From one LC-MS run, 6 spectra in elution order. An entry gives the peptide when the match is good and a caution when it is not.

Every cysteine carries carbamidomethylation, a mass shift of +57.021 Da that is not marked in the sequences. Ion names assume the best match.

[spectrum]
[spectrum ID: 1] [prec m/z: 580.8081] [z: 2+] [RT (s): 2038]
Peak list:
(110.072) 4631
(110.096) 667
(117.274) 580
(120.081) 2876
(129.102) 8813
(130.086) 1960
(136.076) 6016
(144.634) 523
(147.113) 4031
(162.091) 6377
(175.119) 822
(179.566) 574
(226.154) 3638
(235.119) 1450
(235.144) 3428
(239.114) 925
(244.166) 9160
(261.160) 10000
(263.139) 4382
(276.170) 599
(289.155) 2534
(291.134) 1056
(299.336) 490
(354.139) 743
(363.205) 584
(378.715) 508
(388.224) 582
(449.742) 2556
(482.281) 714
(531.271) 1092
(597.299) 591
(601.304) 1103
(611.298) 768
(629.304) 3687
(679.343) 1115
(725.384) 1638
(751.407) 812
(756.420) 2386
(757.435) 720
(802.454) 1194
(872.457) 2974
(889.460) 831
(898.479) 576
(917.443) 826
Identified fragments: -
Peptide: unidentified

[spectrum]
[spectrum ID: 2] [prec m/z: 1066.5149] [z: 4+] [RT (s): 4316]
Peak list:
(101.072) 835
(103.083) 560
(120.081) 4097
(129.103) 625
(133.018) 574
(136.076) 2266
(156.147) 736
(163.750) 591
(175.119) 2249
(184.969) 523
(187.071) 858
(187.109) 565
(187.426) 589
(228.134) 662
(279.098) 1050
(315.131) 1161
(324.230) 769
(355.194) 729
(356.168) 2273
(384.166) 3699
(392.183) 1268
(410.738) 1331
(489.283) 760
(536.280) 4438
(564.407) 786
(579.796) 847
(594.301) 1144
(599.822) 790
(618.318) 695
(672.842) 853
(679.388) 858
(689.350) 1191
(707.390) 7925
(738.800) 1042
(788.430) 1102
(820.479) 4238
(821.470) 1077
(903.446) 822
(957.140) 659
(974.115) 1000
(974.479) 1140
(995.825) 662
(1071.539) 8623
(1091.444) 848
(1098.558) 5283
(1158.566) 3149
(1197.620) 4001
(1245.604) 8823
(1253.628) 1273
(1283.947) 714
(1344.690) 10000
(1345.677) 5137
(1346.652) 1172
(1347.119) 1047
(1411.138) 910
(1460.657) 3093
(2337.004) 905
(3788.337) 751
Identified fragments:
101.072: imm. Q
120.081: imm. F
136.076: imm. Y
175.119: y1
187.071: internal DA
187.109: internal VS
228.134: internal QV
279.098: internal YD
315.131: internal QDA
324.230: internal PLI
356.168: a3
384.166: b3
392.183: internal IYD
410.738: b7(2+)
489.283: y4
536.280: y10(2+)
579.796: y11(2+)
594.301: b5
618.318: y5
672.842: b11(2+)
679.388: a6
689.350: y6
707.390: b6
788.430: y7
820.479: b7
903.446: y8
974.479: y9
1071.539: y10
1098.558: b9
1158.566: y11
1197.620: b10
1245.604: y12
1344.690: b11
Peptide: (+26)-HGYPLIIYDVFPDACKEFQDAGEQVVSSPADVAEKADR
Confidence in the match: 35%

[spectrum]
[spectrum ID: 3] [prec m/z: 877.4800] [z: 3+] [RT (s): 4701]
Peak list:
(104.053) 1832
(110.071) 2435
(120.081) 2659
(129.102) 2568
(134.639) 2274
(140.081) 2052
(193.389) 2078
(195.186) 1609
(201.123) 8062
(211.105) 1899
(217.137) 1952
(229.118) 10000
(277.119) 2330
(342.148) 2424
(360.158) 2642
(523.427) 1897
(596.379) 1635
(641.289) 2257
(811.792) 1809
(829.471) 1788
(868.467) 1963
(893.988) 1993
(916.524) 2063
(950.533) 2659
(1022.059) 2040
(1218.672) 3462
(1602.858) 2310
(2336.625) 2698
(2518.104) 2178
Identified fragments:
104.053: imm. M
129.102: y1-H2O
201.123: a2
211.105: b2-H2O
229.118: b2
342.148: b3-H2O
360.158: b3
641.289: b6-H2O
829.471: y8
893.988: y18(2+)
950.533: y19(2+)
1218.672: y12
1602.858: y16
Peptide: EVMLDAALALAAEISSKSPVAVQSTK via the M+1 peak
Confidence in the match: 90%

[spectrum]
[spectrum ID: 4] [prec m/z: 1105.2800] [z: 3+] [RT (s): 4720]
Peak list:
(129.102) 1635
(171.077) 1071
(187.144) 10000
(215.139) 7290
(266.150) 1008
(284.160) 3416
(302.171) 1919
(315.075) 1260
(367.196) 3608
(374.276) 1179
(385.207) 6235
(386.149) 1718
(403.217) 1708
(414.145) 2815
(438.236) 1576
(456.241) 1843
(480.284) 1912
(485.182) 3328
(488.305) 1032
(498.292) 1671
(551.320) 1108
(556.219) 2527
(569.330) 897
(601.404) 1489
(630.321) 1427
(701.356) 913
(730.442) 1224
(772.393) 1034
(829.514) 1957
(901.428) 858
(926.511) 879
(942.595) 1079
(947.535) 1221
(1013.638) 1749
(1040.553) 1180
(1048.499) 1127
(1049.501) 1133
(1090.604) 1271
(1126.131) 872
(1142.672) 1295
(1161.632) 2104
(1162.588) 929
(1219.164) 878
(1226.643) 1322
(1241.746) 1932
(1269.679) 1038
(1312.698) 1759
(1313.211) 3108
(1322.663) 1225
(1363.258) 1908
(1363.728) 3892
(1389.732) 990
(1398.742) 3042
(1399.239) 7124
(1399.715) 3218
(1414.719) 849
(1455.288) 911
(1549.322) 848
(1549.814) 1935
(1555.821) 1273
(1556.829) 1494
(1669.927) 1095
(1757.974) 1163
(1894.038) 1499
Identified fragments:
129.102: y1-H2O
187.144: a2
215.139: b2
284.160: b3-H2O
302.171: b3
374.276: y3
385.207: b4-H2O
403.217: b4
456.241: internal IVEN
498.292: b5-H2O
569.330: b6-H2O
601.404: y5
730.442: y6
829.514: y7
942.595: y8
947.535: y17(2+)
1013.638: y9
1142.672: y10
1241.746: y11
1312.698: y25(2+)
1363.258: y26(2+)
1389.732: y27-H2O(2+)
1398.742: y27(2+)
1399.239: y27(2+) iso1
1455.288: y28(2+)
1549.322: y30(2+)
1549.814: y30(2+) iso1
1555.821: b16
1556.829: b16 iso1
1894.038: y17
Peptide: TLSTIATSTDAASVVHSTDLVVEAIVENLKVK via the M+2 peak
Confidence in the match: 99%

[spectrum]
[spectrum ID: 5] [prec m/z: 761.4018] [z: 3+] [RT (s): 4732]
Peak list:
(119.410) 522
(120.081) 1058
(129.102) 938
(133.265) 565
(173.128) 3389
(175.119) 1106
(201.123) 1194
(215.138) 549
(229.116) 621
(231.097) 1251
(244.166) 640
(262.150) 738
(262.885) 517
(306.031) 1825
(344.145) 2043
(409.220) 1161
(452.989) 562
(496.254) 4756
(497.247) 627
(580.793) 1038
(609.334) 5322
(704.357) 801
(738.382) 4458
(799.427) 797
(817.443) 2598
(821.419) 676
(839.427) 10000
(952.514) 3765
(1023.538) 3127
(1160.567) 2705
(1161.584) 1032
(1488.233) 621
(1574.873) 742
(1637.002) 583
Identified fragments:
120.081: imm. F
173.128: internal SL-CO
175.119: y1
201.123: internal SL
215.138: internal IT
229.116: internal LD
231.097: internal TE
262.150: y2
344.145: internal LDD
409.220: y3
496.254: y4
580.793: b10(2+)
609.334: y5
704.357: b6
738.382: y6
799.427: b7-H2O
817.443: b7
821.419: y7-H2O
839.427: y7
952.514: y8
1023.538: y9
1160.567: b10
Peptide: (ac)-AKDFSLILDDVAITELSFSR
Confidence in the match: 70%

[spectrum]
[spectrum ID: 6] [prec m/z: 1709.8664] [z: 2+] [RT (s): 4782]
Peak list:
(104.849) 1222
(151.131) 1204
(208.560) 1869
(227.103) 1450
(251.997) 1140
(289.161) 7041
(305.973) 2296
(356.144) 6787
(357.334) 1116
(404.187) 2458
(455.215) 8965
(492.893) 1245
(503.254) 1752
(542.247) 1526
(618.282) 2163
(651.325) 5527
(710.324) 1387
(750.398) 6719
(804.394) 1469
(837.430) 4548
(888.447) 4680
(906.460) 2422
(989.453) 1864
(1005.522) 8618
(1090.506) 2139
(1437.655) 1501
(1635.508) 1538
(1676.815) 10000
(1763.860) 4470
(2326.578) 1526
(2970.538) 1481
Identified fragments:
227.103: internal PE
289.161: y3
356.144: internal PEE
404.187: y4
455.215: internal VPEE
503.254: y5
618.282: y6
651.325: b6
750.398: b7
837.430: b8
906.460: b9-H2O
989.453: y10
1005.522: b10-H2O
1090.506: y11
1676.815: y17
1763.860: y18
Peptide: (+26)-IGVPEEVSSVVCFLLSPAASFITGQSVDVDGGR
Confidence in the match: 40%

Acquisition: Sample origin: Homo sapiens. Sample conditions: run type: fraction series; material: kidney cortex biopsy, pooled; fraction: gel slice 17. The protease here was trypsin. The instrument was Q Exactive HF.